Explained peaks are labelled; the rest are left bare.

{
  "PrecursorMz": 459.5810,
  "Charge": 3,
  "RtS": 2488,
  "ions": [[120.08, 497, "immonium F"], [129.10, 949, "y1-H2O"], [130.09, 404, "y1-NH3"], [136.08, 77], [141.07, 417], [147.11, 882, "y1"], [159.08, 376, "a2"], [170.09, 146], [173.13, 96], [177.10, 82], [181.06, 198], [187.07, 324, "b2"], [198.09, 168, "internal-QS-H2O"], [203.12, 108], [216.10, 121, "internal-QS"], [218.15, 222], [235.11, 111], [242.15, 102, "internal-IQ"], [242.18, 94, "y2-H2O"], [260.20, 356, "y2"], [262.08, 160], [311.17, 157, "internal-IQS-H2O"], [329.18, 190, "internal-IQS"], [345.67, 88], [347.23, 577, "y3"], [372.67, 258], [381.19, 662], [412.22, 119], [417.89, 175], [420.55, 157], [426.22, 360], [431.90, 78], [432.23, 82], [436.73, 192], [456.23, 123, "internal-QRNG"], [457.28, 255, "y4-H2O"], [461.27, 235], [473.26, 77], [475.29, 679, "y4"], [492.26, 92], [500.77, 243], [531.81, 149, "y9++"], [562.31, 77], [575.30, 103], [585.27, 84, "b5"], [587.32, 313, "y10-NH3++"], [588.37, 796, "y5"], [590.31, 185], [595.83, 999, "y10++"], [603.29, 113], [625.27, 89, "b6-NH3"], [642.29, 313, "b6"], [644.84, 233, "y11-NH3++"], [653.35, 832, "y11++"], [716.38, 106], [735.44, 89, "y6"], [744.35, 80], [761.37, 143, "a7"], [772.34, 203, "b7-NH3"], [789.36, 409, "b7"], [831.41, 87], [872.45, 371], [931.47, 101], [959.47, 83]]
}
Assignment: ADQRNGFIQSLK
Estimated probability: 99%
Modifications: none; Chemical formula: C59H97N19O19; Share of listed intensity explained: 66%; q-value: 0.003; Source protein: Immunoglobulin G-binding protein A (spa, P38507); Position in protein: 58-69; Protein's organism: Staphylococcus aureus; Order taken from the database: R4-N5

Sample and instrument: Digestion protease: trypsin. For these spectra the fragmentation method was HCD.